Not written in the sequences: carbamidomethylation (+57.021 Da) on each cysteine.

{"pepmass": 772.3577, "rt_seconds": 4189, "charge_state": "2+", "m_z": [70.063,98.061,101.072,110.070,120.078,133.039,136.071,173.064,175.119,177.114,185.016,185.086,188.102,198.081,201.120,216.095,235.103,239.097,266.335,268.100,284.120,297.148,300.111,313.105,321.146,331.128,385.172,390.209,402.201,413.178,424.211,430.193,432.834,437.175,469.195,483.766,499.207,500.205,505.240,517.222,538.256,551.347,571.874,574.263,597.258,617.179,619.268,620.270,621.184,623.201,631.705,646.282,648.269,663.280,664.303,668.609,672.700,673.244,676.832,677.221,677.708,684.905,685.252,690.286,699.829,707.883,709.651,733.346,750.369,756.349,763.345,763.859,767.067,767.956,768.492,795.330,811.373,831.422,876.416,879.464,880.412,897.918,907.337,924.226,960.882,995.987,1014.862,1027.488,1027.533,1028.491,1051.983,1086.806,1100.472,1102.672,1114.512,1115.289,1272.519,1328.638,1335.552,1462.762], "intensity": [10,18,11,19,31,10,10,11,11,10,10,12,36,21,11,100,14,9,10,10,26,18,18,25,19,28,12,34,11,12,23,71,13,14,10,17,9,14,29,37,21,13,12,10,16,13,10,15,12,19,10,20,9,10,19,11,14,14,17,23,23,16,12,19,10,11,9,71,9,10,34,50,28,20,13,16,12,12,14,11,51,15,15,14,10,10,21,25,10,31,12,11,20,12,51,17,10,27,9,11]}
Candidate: NTDVSFFLDDGTGR (confidence 99%)
Modified residues: none; Chemical formula: C66H98N18O25; Calculated mass: 1542.6951 Da; Bonds covered: 10 of 13; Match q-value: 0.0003; From protein: Replication factor A protein 2 (L484_004426, W9RJ75); Protein positions: 86-99; Precursor neutral mass: 1542.701 Da; Order not shown by the fragments: N1-T2, G11-G13
Peak labels: 216.095 [b2] | 733.346 [y7] | 430.193 [b4] | 880.412 [y8] | 1114.512 [y10] | 517.222 [b5] | 188.102 [a2] | 763.345 [p-18^2+] | 390.209 [y4] | 1028.491 [y9 iso1] | 505.240 [y5] | 331.128 [b3] | 1027.488 [y9] | 646.282 [b6-18] | 664.303 [b6] | 620.270 [y6] | 500.205 [b5-17] | 811.373 [b7] | 402.201 [a4] | 175.119 [y1] | 499.207 [b5-18]

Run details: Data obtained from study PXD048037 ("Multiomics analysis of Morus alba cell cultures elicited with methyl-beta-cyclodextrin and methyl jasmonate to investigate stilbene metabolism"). Material from Morus alba was analysed. Sample details: material: suspension culture cells; extract: total protein, phenol extraction, tryptic digest. Protein cleavage by trypsin. Tandem mass spectra were obtained on 6550 iFunnel Q-TOF LC/MS by means of CID fragmentation.